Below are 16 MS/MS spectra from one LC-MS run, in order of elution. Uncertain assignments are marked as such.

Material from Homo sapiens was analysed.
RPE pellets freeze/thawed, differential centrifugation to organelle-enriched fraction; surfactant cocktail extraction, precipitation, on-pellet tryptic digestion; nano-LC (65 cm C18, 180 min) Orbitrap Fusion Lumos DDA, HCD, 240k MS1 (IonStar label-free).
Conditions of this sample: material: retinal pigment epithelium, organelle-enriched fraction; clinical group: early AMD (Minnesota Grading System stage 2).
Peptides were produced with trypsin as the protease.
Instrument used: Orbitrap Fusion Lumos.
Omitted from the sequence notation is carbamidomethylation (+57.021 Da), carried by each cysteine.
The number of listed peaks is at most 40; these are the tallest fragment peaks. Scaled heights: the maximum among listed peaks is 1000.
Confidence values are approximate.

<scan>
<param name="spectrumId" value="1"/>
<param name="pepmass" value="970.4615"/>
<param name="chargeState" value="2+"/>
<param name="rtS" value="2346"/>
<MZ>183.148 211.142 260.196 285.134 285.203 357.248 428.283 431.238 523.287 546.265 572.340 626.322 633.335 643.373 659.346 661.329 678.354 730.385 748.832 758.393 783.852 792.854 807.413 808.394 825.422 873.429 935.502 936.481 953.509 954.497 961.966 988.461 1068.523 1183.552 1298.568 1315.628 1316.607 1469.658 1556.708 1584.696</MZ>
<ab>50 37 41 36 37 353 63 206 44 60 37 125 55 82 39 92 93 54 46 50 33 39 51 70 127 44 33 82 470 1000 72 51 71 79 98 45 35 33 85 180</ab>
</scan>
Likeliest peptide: KMLYRDFNM[+15.9949]TGWAYK
Assignment confidence: 90%
Elemental formula: C89H130N22O23S2 | Precursor error: -1.9 ppm | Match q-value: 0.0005 | Order not shown by the fragments: K1-D6, M9-T10, G11-K15
Assignments: [(807.413, "b6"), (808.394, "y7-CH4SO"), (936.481, "b7-H2O"), (954.497, "b7"), (961.966, "precursor-NH3 2+"), (1068.523, "b8"), (1316.607, "b10")]

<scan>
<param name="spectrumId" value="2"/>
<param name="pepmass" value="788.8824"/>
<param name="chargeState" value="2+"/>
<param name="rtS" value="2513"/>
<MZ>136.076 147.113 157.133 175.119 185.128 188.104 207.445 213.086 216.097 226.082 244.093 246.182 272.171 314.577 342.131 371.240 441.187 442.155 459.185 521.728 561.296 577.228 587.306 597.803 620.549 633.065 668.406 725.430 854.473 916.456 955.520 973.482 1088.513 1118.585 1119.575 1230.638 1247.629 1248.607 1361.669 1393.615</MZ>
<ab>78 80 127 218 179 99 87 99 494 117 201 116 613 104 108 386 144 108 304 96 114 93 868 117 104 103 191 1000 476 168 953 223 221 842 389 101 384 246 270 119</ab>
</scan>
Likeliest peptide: NTNEYTEGPTVVPR
Assignment confidence: 90%
Elemental formula: C67H105N19O25 | Precursor error: -1.7 ppm | Order not shown by the fragments: N1-T2, P9-V11
Assignments: [(136.076, "imm Y"), (175.119, "y1"), (188.104, "a2"), (216.097, "b2"), (226.082, "internal NE-H2O"), (244.093, "internal NE"), (272.171, "y2"), (371.240, "y3"), (442.155, "b4-NH3"), (459.185, "b4"), (668.406, "y6"), (725.430, "y7"), (854.473, "y8"), (955.520, "y9"), (1118.585, "y10"), (1247.629, "y11"), (1361.669, "y12")]
Likely also present: LASGCDGSEIPDEVK, charge 2, m/z 788.86; its peaks: y1 147.113, b2 185.128, y2 246.182, y5 587.306, y8 916.456, y9 973.482, y10 1088.513

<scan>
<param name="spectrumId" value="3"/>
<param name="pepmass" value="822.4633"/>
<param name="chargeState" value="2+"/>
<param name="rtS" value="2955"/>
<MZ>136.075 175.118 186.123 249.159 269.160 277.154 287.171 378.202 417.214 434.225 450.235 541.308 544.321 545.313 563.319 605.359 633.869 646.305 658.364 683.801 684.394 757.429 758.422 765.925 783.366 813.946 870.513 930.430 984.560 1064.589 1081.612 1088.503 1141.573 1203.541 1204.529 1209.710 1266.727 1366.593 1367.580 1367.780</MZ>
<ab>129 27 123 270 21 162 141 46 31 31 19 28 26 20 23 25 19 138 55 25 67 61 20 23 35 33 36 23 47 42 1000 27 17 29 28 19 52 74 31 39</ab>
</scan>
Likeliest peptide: LYTGKPNLVNGLQAR
Assignment confidence: 99%
Elemental formula: C73H122N22O21 | Precursor error: -2.1 ppm | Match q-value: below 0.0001 | Order not shown by the fragments: G11-A14
Assignments: [(136.075, "imm Y"), (175.118, "y1"), (186.123, "internal GK"), (249.159, "a2"), (269.160, "internal TGK-H2O"), (277.154, "b2"), (287.171, "internal TGK"), (378.202, "b3"), (417.214, "b4-H2O"), (450.235, "internal YTGK"), (541.308, "y10 2+"), (544.321, "y5"), (545.313, "b5-H2O"), (563.319, "b5"), (605.359, "y11 2+"), (633.869, "y12 2+"), (658.364, "y6"), (684.394, "y13 2+"), (757.429, "y7"), (765.925, "y14 2+"), (813.946, "precursor-NH3 2+"), (870.513, "y8"), (984.560, "y9"), (1064.589, "y10-NH3"), (1081.612, "y10"), (1209.710, "y11"), (1266.727, "y12"), (1367.780, "y13")]
Likely also present: YIYDSAFHPDTGEK, charge 2, m/z 821.87; its peaks: y4 434.225, y6 646.305, y7 783.366, y8 930.430, y10 1088.503, y12 1366.593

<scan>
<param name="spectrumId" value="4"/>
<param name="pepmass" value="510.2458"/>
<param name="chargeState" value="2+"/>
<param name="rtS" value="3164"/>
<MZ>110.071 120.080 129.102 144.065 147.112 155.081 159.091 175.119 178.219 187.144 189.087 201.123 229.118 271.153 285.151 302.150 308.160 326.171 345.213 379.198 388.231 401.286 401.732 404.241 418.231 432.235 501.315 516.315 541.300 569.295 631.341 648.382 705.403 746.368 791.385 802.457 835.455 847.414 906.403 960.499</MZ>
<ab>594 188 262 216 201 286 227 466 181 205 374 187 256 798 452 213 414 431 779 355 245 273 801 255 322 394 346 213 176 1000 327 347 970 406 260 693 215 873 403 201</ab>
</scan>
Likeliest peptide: LDEWMPTK
Assignment confidence: 90%
Elemental formula: C46H70N10O14S | Precursor error: -2.3 ppm | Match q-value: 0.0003 | Order not shown by the fragments: E3-M5, P6-T7
Assignments: [(129.102, "y1-H2O"), (147.112, "y1"), (159.091, "imm W"), (201.123, "a2"), (229.118, "b2"), (345.213, "y3"), (906.403, "y7")]
Likely also present: DTPGFIVNR, charge 2, m/z 509.77; its peaks: y1 175.119, y3 388.231, y4 501.315, y5 648.382, y6 705.403, y7 802.457

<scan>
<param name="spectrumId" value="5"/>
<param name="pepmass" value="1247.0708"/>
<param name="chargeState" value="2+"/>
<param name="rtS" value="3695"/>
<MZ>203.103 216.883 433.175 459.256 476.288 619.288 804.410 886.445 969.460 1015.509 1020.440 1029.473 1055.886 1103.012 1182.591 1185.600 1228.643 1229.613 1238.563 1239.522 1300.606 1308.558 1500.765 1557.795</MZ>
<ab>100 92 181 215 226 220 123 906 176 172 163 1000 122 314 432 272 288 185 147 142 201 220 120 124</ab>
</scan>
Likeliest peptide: CKPGYDSQGSLDGLEPGLCGPGTK
Assignment confidence: 90%
Elemental formula: C104H165N29O38S2 | Precursor error: -1.7 ppm | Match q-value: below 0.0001 | Order not shown by the fragments: C1-K2, P3-L11, G13-E15, P16-L18, G20-K24
Assignments: [(433.175, "internal PGYD"), (459.256, "y5"), (619.288, "y6"), (886.445, "y9"), (1103.012, "y22 2+"), (1185.600, "y12"), (1238.563, "precursor-NH3 2+"), (1300.606, "y13"), (1308.558, "b12")]

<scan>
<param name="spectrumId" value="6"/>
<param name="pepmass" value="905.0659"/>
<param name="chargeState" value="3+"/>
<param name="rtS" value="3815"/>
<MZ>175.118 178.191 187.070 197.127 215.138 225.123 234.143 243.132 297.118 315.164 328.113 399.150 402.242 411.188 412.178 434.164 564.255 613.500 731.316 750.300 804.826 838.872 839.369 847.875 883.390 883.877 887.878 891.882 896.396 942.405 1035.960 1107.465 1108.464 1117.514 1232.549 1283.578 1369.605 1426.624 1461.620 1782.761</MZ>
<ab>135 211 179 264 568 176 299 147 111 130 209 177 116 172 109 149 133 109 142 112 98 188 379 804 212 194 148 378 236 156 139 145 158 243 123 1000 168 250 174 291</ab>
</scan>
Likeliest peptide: ELEGAGSWTPCVGHDGGRDQQETNL
Assignment confidence: 90%
Elemental formula: C111H169N35O43S | Precursor error: -2.8 ppm | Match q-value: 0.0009 | Order not shown by the fragments: E1-L2, E3-A5, G6-W8, P10-V12, G16-L25
Assignments: [(187.070, "internal EG"), (215.138, "a2"), (225.123, "b2-H2O"), (243.132, "b2"), (411.188, "b4-H2O"), (883.390, "y16-NH3 2+"), (891.882, "y16 2+"), (942.405, "y17 2+"), (1107.465, "y20 2+"), (1117.514, "y10"), (1232.549, "y11"), (1283.578, "y24-H2O 2+"), (1369.605, "y12"), (1426.624, "y13"), (1782.761, "y16")]

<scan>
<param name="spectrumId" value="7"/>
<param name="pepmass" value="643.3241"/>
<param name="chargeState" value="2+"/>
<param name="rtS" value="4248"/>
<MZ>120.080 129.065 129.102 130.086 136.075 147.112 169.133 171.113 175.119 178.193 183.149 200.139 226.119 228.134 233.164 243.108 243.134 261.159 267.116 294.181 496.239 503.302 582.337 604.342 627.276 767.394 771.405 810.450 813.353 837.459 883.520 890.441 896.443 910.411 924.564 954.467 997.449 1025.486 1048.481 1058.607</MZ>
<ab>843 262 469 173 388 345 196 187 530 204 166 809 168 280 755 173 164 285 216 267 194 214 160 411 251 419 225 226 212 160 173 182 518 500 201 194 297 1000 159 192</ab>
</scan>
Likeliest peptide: FLEEYTSQLR
Assignment confidence: 99%
Elemental formula: C58H88N14O19 | Precursor error: -1.1 ppm | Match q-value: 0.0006 | Order not shown by the fragments: F1-L2, T6-L9
Assignments: [(120.080, "imm F"), (136.075, "imm Y"), (175.119, "y1"), (233.164, "a2"), (243.134, "internal LE"), (261.159, "b2"), (604.342, "y5"), (767.394, "y6"), (896.443, "y7"), (1025.486, "y8")]

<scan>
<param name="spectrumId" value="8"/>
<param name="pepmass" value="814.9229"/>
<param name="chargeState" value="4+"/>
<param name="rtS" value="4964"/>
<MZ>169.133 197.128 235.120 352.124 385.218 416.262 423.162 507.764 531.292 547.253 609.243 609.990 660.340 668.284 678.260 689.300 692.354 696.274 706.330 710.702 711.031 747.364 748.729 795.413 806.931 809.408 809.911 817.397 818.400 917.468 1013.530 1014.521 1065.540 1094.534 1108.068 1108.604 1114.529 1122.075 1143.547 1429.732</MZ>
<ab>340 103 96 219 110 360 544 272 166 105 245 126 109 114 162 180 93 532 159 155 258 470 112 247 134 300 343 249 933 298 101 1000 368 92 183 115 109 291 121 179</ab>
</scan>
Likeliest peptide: RLDSCGKPGELGLPHPLSTGGLPVASEDGALR
Assignment confidence: 90%
Elemental formula: C139H230N42O46S | Precursor error: -1.4 ppm | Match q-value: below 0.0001 | Order not shown by the fragments: R1-D3, S4-G6, P8-L13, P14-H15, P16-L17, S18-G21, G29-R32
Assignments: [(169.133, "internal PV-CO"), (197.128, "internal PV"), (235.120, "internal PH"), (385.218, "b3"), (416.262, "y4"), (507.764, "y10 2+"), (531.292, "y5"), (609.990, "b17 3+"), (660.340, "y6"), (689.300, "b6"), (692.354, "b13 2+"), (710.702, "b21 3+"), (711.031, "b21 3+ iso1"), (747.364, "y7"), (809.408, "b15 2+"), (809.911, "b15 2+ iso1"), (817.397, "b7"), (818.400, "y8"), (917.468, "y9"), (1013.530, "y21-H2O 2+"), (1014.521, "y10"), (1065.540, "b21 2+"), (1122.075, "b22 2+"), (1429.732, "y15")]

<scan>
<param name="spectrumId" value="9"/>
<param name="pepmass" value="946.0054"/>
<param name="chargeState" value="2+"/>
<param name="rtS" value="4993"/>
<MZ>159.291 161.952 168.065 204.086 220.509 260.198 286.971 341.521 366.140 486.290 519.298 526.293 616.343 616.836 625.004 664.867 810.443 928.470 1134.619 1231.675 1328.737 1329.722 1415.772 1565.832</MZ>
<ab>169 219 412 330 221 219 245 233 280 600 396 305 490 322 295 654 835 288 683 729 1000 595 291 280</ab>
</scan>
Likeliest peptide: LFGASSPPPGAVPSGPPLSR
Assignment confidence: 90%
Elemental formula: C86H135N23O25 | Precursor error: -2.0 ppm | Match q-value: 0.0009 | Order not shown by the fragments: L1-S5, G10-V12, P13-R20
Assignments: [(519.298, "y11 2+"), (616.343, "y13 2+"), (664.867, "y14 2+"), (810.443, "y8"), (1134.619, "y12"), (1231.675, "y13"), (1328.737, "y14"), (1415.772, "y15")]

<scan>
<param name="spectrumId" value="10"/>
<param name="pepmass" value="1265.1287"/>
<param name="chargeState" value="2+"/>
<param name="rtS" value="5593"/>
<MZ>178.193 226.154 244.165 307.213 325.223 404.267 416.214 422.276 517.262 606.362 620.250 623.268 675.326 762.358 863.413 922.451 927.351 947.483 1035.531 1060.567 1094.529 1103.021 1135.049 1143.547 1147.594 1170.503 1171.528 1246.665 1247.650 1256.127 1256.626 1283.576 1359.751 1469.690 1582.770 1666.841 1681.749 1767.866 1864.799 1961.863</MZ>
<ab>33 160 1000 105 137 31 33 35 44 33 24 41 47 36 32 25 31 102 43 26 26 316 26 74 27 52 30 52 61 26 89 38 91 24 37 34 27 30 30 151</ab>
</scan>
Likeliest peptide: KPVPPSPEDLSVICFTSGTTGDPK
Assignment confidence: 98%
Elemental formula: C111H177N27O38S | Precursor error: -1.6 ppm | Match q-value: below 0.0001 | Order not shown by the fragments: K1-P2, P5-S6, P7-D9, C14-F15, G18-T19, G21-D22, P23-K24
Assignments: [(226.154, "b2"), (244.165, "y2"), (307.213, "b3-H2O"), (325.223, "b3"), (404.267, "b4-H2O"), (416.214, "y4"), (422.276, "b4"), (517.262, "y5"), (606.362, "b6"), (623.268, "internal PPSPED"), (675.326, "y7"), (762.358, "y8"), (863.413, "y9"), (947.483, "b9"), (1060.567, "b10"), (1103.021, "y21 2+"), (1135.049, "b22-NH3 2+"), (1143.547, "b22 2+"), (1147.594, "b11"), (1170.503, "y11"), (1246.665, "b12"), (1256.127, "precursor-H2O 2+"), (1256.626, "precursor-NH3 2+"), (1283.576, "y12"), (1359.751, "b13"), (1469.690, "y14"), (1582.770, "y15"), (1666.841, "b15")]

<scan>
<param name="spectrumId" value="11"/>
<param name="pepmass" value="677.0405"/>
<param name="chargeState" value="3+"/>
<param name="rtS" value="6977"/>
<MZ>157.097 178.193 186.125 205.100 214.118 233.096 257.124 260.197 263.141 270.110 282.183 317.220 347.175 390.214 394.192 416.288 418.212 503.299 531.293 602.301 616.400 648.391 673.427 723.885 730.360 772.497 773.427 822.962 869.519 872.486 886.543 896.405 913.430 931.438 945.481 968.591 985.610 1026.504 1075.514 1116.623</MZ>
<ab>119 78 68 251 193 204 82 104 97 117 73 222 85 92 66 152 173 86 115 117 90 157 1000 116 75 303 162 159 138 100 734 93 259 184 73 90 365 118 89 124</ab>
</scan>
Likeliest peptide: TMIQQQGGSIVNVGSIVGLK
Assignment confidence: 99%
Elemental formula: C87H153N25O28S | Precursor error: -2.0 ppm | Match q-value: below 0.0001 | Order not shown by the fragments: T1-M2, I3-Q5, G7-S9, S15-I16, L19-K20
Assignments: [(157.097, "internal VG"), (186.125, "internal VN-CO"), (205.100, "a2"), (214.118, "internal VN"), (233.096, "b2"), (257.124, "internal QQ"), (260.197, "y2"), (317.220, "y3"), (416.288, "y4"), (602.301, "b5"), (616.400, "y6"), (673.427, "y7"), (730.360, "b6"), (772.497, "y8"), (869.519, "y9-NH3"), (886.543, "y9"), (913.430, "b9-H2O"), (931.438, "b9"), (968.591, "y10-NH3"), (985.610, "y10"), (1026.504, "b10-H2O")]

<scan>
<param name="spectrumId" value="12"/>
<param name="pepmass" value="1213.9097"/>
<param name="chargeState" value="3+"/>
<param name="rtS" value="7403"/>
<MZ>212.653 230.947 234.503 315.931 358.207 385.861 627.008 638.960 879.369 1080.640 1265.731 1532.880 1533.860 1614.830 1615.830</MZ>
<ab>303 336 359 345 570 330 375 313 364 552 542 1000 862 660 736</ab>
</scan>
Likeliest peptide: QDHQEGPSPECLGGEEDELPGLGGAPLQGLTLPNK
Assignment confidence: 60%
Assignments: [(358.207, "y3"), (879.369, "b8"), (1080.640, "y10"), (1265.731, "y13"), (1532.880, "y16")]

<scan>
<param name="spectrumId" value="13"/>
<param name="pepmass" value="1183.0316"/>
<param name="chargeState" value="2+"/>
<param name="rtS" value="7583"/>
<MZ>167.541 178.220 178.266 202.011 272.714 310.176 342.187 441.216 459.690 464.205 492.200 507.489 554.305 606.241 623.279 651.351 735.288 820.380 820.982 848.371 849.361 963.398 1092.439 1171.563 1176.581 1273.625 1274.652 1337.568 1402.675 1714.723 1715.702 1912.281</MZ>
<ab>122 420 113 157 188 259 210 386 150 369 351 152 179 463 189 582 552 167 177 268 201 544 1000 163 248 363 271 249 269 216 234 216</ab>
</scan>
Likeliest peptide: [-17.0265]-QWGHNELDEPFYTNPIMYK
Assignment confidence: 99%
Elemental formula: C110H149N25O32S | Precursor error: -1.5 ppm | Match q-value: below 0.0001 | Order not shown by the fragments: Q1-H4, F11-N14, Y18-K19
Assignments: [(310.176, "y2"), (342.187, "internal PIM"), (441.216, "y3"), (464.205, "a4"), (492.200, "b4"), (554.305, "y4"), (606.241, "b5"), (623.279, "internal PFYTN"), (651.351, "y5"), (735.288, "b6"), (820.380, "a7"), (848.371, "b7"), (849.361, "b14-NH3 2+"), (963.398, "b8"), (1092.439, "b9"), (1176.581, "y9"), (1273.625, "y10"), (1402.675, "y11"), (1714.723, "b14")]

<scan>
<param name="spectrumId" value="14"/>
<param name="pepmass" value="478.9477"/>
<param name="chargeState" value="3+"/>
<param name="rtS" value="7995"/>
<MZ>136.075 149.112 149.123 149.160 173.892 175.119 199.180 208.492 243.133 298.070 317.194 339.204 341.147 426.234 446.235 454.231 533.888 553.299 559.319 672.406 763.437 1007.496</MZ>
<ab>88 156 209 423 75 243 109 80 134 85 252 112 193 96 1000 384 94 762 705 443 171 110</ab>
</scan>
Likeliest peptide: DPQLVPILIEAAR
Assignment confidence: 99%
Elemental formula: C65H111N17O19 | Precursor error: -2.0 ppm | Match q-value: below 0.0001 | Order not shown by the fragments: D1-Q3, P6-I7
Assignments: [(175.119, "y1"), (243.133, "internal IE"), (317.194, "y3"), (339.204, "internal PQL"), (341.147, "b3"), (426.234, "a4"), (446.235, "y4"), (454.231, "b4"), (553.299, "b5"), (559.319, "y5"), (672.406, "y6"), (763.437, "b7")]

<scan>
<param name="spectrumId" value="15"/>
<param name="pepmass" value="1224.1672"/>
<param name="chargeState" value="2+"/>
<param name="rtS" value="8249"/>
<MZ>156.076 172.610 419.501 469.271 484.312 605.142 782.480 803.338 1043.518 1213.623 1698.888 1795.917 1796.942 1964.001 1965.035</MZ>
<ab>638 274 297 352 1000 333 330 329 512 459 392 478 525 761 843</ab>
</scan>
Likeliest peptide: LIKEPAPDSGLLGLFQGQNSLLH
Assignment confidence: 90%
Elemental formula: C111H179N29O33 | Precursor error: -0.9 ppm | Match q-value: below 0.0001 | Order not shown by the fragments: L1-E4, P5-A6, D8-L12, G13-L14, F15-N19, S20-L22
Assignments: [(156.076, "y1"), (469.271, "y4"), (484.312, "b4"), (1043.518, "y9"), (1213.623, "y11"), (1698.888, "y16"), (1795.917, "y17"), (1964.001, "y19")]

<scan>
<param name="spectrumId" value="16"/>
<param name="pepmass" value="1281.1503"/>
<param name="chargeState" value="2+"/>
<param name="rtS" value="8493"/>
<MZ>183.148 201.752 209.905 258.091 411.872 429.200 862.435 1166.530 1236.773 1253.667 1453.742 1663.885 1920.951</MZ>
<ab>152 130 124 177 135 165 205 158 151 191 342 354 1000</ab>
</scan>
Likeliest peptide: LEGELVPCPLAEENEFILYAVR
Assignment confidence: 60%
Assignments: [(258.091, "internal PC"), (429.200, "b4"), (1253.667, "y10"), (1453.742, "y12"), (1663.885, "y14"), (1920.951, "y16")]